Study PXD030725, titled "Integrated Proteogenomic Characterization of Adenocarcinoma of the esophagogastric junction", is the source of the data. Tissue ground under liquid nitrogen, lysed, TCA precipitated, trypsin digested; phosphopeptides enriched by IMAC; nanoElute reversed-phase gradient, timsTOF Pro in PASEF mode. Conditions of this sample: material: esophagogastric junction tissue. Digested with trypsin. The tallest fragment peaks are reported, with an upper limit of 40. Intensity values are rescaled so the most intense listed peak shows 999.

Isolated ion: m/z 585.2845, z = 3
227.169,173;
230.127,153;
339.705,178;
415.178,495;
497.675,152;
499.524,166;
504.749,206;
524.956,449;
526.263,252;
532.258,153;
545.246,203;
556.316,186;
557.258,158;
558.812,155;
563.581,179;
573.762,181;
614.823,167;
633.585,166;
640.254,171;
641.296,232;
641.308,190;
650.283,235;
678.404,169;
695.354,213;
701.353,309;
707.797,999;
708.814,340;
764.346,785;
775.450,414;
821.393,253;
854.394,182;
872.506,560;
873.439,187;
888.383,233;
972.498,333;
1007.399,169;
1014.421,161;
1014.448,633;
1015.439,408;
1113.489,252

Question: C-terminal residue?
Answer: K, that is, lysine.

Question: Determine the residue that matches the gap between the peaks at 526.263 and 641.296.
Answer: The separation is 115.033, consistent with aspartate (D) at residue mass 115.027.

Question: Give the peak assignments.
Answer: 526.263: y4; 641.296: y5; 854.394: y7; 1014.448: y8; 1113.489: y9; 557.258: y9^2+; 650.283: y11^2+; 707.797: y12^2+; 764.346: y13^2+; 227.169: b2; 415.178: LDAD internal

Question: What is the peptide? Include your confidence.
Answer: LLLDADVC[+57.0215]NVDHQNK (99%)

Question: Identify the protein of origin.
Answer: KN motif and ankyrin repeat domain-containing protein 1 (KANK1, Q14678), residues 1180 to 1194.